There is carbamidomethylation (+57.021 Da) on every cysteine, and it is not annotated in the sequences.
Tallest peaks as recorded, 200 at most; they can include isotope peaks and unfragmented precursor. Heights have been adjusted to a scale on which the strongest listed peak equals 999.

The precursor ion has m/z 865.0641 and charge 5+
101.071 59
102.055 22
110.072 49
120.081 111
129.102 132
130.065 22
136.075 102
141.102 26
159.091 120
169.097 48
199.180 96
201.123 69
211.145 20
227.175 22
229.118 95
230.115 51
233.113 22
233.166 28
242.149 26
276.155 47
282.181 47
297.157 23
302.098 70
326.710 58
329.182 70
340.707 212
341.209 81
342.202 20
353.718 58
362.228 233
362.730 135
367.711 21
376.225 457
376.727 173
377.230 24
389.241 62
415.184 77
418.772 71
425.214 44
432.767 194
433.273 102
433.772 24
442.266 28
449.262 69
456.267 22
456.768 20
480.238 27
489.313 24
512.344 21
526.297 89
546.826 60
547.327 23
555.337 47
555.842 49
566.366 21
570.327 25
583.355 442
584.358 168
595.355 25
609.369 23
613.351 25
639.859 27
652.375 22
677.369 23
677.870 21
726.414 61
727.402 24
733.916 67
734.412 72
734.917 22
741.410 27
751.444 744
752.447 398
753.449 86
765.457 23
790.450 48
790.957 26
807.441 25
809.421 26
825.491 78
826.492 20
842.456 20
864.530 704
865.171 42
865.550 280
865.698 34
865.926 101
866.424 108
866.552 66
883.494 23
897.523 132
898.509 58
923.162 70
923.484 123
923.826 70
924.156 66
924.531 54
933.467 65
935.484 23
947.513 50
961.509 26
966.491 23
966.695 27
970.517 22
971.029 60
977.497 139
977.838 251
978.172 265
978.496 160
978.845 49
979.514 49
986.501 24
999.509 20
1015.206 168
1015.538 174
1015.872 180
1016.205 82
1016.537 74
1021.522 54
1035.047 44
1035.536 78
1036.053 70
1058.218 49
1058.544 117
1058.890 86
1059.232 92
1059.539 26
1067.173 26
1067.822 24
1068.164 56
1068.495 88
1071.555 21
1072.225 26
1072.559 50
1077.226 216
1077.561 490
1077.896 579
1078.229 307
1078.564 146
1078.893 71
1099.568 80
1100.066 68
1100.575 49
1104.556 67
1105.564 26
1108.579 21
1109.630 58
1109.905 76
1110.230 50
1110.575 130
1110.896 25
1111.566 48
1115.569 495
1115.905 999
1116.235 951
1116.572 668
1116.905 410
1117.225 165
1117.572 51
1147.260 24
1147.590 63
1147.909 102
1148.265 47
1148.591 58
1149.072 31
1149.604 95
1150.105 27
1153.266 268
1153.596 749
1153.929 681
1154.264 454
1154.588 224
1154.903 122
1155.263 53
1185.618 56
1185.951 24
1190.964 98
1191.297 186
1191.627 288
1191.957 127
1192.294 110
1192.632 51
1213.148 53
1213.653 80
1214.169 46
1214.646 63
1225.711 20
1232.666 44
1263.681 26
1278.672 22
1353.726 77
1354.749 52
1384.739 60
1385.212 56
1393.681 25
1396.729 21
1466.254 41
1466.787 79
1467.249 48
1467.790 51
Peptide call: VGLKGQPAIIDGELYNEVKVEESSWLIEDGKVVTVHLEK (0.99)
Elemental formula: C195H314N48O62
Precursor error: -1.2 ppm
Bonds covered: 24 of 38
Taxon: Homo sapiens
Precursor neutral mass: 4320.284 Da
Residues the ladder does not order: V1-Q6, N16-V18, K19-V20, E28-D29, G30-V32, T34-V35, E38-K39
Explained peaks: 1115.905 y29(3+) 13C, 1116.235 y29(3+) 13C2, 1153.596 y30(3+) 13C, 751.444 b8, 1153.929 y30(3+) 13C2, 1116.572 y29(3+) 13C3, 1077.896 y28(3+) 13C2, 1115.569 y29(3+), 1077.561 y28(3+) 13C, 376.225 b8(2+), 1154.264 y30(3+) 13C3, 583.355 b6, 752.447 b8 13C, 1078.229 y28(3+) 13C3, 1191.627 y31(3+) 13C2, 1153.266 y30(3+), 978.172 y25(3+) 13C2, 977.838 y25(3+) 13C, 1077.226 y28(3+), 340.707 b7(2+), 432.767 b9(2+), 1191.297 y31(3+) 13C, 1015.872 y26(3+) 13C2, 1015.538 y26(3+) 13C, 376.727 b8(2+) 13C, 1015.206 y26(3+), 584.358 b6 13C, 977.497 y25(3+), 129.102 a2, 1191.957 y31(3+) 13C3, 159.091 imm. W, 1058.544 y27(3+) 13C, 136.075 imm. Y, 433.273 b9(2+) 13C, 1190.964 y31(3+), 199.180 internal II-CO, 229.118 internal ID, 526.297 y4, 753.449 b8 13C2, 1016.205 y26(3+) 13C3, 341.209 b7(2+) 13C, 1099.568 y19(2+), 1213.653 y21(2+) 13C, 825.491 y7, 415.184 internal IDGE, 1353.726 y12, 734.412 b8-NH3, 302.098 internal DGE, 923.162 y24(3+), 201.123 internal VT, 1100.066 y19(2+) 13C, 733.916 y13(2+), 389.241 y3, 726.414 y6, 546.826 b11(2+), 101.071 imm. Q, 1213.148 y21(2+), 555.842 y10(2+) 13C, 1100.575 y19(2+) 13C2, 1058.218 y27(3+), 110.072 imm. H, 790.450 y14(2+), 169.097 internal PA, 555.337 y10(2+), 276.155 y2, 282.181 internal PAI, 1035.047 y18(2+), 639.859 b13(2+), 790.957 y14(2+) 13C, 141.102 internal PA-CO, 961.509 y17-H2O(2+), 433.772 b9(2+) 13C2, 489.313 b10(2+), 377.230 b8(2+) 13C2, 547.327 b11(2+) 13C, 677.369 y12(2+), 883.494 y15(2+), 297.157 internal QPA, 1278.672 b24(2+), 227.175 internal II, 102.055 imm. E, 970.517 y17(2+), 677.870 y12(2+) 13C, 367.711 b8-NH3(2+), 1071.555 b29(3+), 342.202 internal IID, 826.492 y7 13C

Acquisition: Source organism: Homo sapiens. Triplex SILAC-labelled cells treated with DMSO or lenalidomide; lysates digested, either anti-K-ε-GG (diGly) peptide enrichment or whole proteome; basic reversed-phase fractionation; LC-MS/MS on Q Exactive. The sample: extract: whole proteome; method: triplex SILAC (light/medium/heavy), basic reversed-phase fractionation, Q Exactive; silac mix: light lenalidomide 1 uM, medium lenalidomide 10 uM, heavy DMSO; fraction: 11. Cleavage enzyme: trypsin. Fragmentation | HCD.